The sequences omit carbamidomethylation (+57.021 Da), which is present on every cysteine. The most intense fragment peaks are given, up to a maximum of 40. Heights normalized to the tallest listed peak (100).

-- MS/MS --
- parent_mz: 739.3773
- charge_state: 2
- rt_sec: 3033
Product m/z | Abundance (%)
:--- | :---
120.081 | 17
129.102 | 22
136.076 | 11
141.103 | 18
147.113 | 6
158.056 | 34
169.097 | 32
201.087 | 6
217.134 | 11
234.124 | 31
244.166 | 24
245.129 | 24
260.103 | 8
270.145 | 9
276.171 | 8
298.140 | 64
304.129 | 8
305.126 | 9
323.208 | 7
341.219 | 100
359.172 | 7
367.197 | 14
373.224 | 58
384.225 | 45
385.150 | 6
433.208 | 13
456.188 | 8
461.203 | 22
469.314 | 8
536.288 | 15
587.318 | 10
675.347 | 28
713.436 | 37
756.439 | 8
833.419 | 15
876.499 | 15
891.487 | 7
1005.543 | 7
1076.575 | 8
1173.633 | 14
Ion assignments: {"341.219": "y3", "298.140": "int(PAE)", "373.224": "int(PFK)", "713.436": "y6", "158.056": "b1", "244.166": "y2", "461.203": "int(PAEY)", "129.102": "y1-H2O", "120.081": "imm F", "876.499": "y7", "536.288": "int(YPFK)", "1173.633": "y10", "136.076": "imm Y", "587.318": "y10++", "305.126": "b2", "469.314": "y4", "1076.575": "y9", "456.188": "b4-NH3", "323.208": "y3-H2O", "1005.543": "y8", "147.113": "y1", "385.150": "b3-NH3"}
Call: [Carbamyl]-NFPAEYPFKPPK, high, 99%
Modified residues: carbamylation on the N-terminus
Formula: C72H100N16O18
Monoisotopic mass: 1476.7402 Da
Precursor mass error: -0.1 ppm
Bond coverage: 10 of 11
Precursor neutral mass: 1476.740 Da
Order not shown by the fragments: P7-F8

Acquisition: Sample organism: Homo sapiens. Conditions of this sample: clinical group: histologically normal; time: adult; material: monocytes; extract: basic reversed-phase peptide fractionation; method: basic reversed-phase fractionation, LTQ Orbitrap Elite; fraction: 26. The method of fragmentation was HCD.